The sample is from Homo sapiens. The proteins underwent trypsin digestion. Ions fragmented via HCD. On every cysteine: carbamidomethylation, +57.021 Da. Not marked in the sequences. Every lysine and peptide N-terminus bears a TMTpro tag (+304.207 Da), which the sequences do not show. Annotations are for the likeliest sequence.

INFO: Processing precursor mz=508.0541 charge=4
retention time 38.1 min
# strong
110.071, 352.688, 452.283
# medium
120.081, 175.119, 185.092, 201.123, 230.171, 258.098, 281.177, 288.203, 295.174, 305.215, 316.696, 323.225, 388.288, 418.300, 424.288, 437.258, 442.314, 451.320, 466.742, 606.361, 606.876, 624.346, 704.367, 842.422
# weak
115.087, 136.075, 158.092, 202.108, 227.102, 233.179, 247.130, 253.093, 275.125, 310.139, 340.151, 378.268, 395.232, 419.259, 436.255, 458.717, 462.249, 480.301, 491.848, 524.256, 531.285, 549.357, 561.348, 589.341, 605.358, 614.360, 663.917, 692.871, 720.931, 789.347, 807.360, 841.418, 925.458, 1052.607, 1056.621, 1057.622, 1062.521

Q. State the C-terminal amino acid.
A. It is lysine (K).

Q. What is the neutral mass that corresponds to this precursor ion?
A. In daltons, 2028.187, from (m/z − 1.00728) × 4.

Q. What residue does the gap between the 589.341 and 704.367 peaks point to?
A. The match is aspartate (D): gap 115.026, residue mass 115.027.

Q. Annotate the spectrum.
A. y_1 +K (451.320), y_2++ +K (442.314), y_3++ +V (491.848), y_4++ +D (549.357), y_5++ +D (606.876), y_7++ +DI (720.931), y_8++++ +H (395.232), b_1 +F (452.283), b_2 +H (589.341), b_2++ (295.174), b_3 +D (704.367), b_3++ (352.688), b_5++ +ID (466.742), b_6++ +D (524.256), a_1 (424.288), a_2 (561.348), HD internal (253.093), H immonium (110.071), F immonium (120.081), tag ion (305.215)

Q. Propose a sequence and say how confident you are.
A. FHDIDDVKK [very strong, 99%]